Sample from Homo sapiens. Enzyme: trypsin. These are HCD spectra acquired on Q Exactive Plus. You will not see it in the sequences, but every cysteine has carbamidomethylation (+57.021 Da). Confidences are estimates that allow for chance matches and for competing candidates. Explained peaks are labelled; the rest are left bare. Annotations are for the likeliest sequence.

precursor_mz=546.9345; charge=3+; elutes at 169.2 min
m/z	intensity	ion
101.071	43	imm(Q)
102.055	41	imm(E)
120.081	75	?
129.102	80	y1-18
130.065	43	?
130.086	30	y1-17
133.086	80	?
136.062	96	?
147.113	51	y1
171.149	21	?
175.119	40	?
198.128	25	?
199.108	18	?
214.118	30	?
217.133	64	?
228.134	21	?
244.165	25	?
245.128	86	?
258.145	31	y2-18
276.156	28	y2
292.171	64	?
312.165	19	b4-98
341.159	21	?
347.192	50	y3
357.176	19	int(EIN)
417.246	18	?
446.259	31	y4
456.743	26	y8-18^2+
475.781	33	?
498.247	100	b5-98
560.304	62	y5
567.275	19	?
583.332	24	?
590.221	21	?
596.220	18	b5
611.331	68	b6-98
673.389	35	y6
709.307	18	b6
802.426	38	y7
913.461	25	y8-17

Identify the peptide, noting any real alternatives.
KGGS[+79.9663]WIQEINVAEK (confidence 99%)